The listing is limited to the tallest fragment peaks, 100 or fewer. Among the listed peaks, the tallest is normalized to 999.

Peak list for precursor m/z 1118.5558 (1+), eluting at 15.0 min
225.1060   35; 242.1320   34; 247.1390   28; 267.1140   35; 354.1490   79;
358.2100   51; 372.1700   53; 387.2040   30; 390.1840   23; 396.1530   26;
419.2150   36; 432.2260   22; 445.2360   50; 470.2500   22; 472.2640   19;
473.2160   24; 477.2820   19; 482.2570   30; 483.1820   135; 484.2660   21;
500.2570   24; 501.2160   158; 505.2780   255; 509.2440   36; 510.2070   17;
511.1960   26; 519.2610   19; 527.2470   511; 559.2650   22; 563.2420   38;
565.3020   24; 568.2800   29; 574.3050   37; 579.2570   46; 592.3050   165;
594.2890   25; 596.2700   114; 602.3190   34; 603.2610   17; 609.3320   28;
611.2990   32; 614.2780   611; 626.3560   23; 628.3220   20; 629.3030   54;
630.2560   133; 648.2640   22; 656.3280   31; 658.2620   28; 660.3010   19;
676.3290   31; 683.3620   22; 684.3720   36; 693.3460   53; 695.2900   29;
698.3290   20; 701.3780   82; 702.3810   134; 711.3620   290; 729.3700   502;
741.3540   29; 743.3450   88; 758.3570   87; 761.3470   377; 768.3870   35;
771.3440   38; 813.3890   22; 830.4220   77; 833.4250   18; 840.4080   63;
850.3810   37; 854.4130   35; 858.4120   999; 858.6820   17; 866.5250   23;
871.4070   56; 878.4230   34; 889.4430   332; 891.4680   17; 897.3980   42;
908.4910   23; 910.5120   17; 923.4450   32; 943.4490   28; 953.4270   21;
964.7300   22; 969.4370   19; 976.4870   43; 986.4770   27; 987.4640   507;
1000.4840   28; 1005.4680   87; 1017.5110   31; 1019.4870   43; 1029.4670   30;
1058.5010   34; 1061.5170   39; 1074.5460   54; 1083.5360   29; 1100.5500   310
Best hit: TQKFSHEEI
Conf.: confident, 99%
Runners-up: none in contention
Formula: C49H75N13O17
Calculated monoisotopic mass: 1117.5404 Da
Error: +7.3 ppm
Explained intensity: 71%
Bonds covered: 8 of 8
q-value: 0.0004
Source protein: Fructose-bisphosphate aldolase A (ALDOA, P04075)
Position in protein: 241-249
Protein's organism: Homo sapiens
Observed mass: 1117.549 Da
Peak identities:
- 858.4120: b7
- 614.2780: y5
- 527.2470: y4
- 987.4640: b8
- 729.3700: b6
- 761.3470: y6
- 889.4430: y7
- 1100.5500: prec-H2O
- 711.3620: b6-H2O
- 505.2780: b4
- 592.3050: b5
- 501.2160: internal FSHE
- 483.1820: internal SHEE
- 596.2700: y5-H2O
- 743.3450: y6-H2O
- 701.3780: a6
- 830.4220: a7
- 840.4080: b7-H2O
- 372.1700: internal FSH
- 358.2100: b3
- 574.3050: b5-H2O
- 509.2440: y4-H2O
- 267.1140: internal HE
- 1017.5110: y8
- 1000.4840: y8-NH3
- 396.1530: internal HEE
- 500.2570: internal KFSH
- 390.1840: y3
- 477.2820: a4
- 969.4370: b8-H2O

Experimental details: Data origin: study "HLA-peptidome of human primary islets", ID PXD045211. Biological source: Homo sapiens. Sample details: material: pancreatic islets; clinical group: non-diabetic donor; treatment: none (untreated); extract: HLA class I-bound peptides (W6/32 immunoprecipitation). The samples were not digested with a protease. The instrument in this experiment was timsTOF SCP.